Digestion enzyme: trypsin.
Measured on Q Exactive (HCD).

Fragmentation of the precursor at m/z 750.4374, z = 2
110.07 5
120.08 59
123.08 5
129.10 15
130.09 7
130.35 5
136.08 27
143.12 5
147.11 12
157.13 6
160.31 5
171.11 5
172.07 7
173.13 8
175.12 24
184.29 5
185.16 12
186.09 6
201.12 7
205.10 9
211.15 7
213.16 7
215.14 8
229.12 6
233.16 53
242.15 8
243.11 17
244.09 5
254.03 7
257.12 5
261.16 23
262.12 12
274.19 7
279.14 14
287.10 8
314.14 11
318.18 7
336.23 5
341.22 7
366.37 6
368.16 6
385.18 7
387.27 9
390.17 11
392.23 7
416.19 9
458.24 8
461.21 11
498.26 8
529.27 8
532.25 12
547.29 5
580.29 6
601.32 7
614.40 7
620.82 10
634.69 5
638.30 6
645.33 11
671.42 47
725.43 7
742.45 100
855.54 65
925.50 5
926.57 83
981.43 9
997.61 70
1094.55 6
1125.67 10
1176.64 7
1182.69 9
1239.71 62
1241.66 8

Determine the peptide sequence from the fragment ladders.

The 2+ precursor at m/z 750.4374 corresponds to a neutral mass of 1498.860 Da.

y ladder, starting at 19.018 for water plus a proton, read from the C-terminus:
y1 175.12: +156.10 = R
y2 274.19: +99.07 = V
y3 387.27: +113.08 = L/I
y5 614.40: +227.13 = a gap (could be A + R, or L/I + N, or Q + V, in either order)
y6 671.42: +57.02 = G
y7 742.45: +71.03 = A
y8 855.54: +113.09 = L/I
y9 926.57: +71.03 = A
y10 997.61: +71.04 = A
y11 1125.67: +128.06 = Q
y12 1182.69: +57.02 = G
y13 1239.71: +57.02 = G
Last y -> MH+ (whole peptide): 260.16 = a gap (could be F + L/I, in either order)

b ions: N-terminus first, starting mass one proton (1.007):
b2 261.16: +260.15 = a gap (could be F + L/I, in either order)
b(n) 645.33: +384.17 = a gap of unknown composition

Combined: [gap 260.15]GGQAALAG[gap 227.13]LVR. These steps give only the mass of each gap. L = Leu or Ile.

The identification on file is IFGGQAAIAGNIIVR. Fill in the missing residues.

IF weighs 260.152, for the gap of 260.15.
NI weighs 227.127, for the gap of 227.13.
Whole peptide: calculated 1498.862 Da, measured 1498.860.

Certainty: 0.99
Peaks accounted for:
120.08 → immonium F
172.07 → int GN
175.12 → y_1
185.16 → int IV-CO
186.09 → int GQ
205.10 → int FG
213.16 → int IV
233.16 → a_2
242.15 → int IAG
243.11 → int GGQ
257.12 → int GQA
261.16 → b_2
262.12 → int FGG
274.19 → y_2
314.14 → int GGQA
341.22 → int NII
387.27 → y_3
390.17 → int FGGQ
614.40 → y_5
645.33 → b_7
671.42 → y_6
725.43 → y_7-NH3
742.45 → y_7
855.54 → y_8
926.57 → y_9
997.61 → y_10
1125.67 → y_11
1182.69 → y_12
1239.71 → y_13